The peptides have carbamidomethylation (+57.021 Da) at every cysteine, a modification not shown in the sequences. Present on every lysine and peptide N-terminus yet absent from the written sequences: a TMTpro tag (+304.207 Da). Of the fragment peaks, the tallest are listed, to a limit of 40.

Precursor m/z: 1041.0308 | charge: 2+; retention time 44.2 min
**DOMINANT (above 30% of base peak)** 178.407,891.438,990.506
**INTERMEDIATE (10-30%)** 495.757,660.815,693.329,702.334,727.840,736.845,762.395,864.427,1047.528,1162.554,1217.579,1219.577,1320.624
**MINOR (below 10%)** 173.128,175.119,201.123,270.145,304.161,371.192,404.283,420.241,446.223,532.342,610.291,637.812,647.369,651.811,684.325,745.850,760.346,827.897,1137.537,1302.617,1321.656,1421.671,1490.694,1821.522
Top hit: VQDDEVGDGTTSVTVLAA
Conf.: 99%
Not ruled out: nothing close
Modified residues: only the fixed ones; Molecular formula: C81[13C]7H146N20[15N]2O35; Theoretical neutral mass: 2080.0496 Da; Precursor mass error: -1.2 ppm; Explained intensity: 44%; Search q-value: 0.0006; Protein match: T-complex protein 1 subunit beta (CCT2, P78371); Taxon: Homo sapiens; Neutral mass: 2080.047 Da
Assignments:
b1 +V	404.283
b2 +Q	532.342
b3 +D	647.369
b4 +D	762.395
b5 +E	891.438
b6 +V	990.506
b7 +G	1047.528
b8 +D	1162.554
b9 +G	1219.577
b10 +T	1320.624
b11 +T	1421.671
b10-18	1302.617
b12-18	1490.694
internal VT-28	173.128
internal VT	201.123

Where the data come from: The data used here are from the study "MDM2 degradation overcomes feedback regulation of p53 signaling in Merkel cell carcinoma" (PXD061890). The sample was taken from Homo sapiens. Proteolysis: trypsin. Fragmentation by HCD; spectra measured on Orbitrap Fusion Lumos.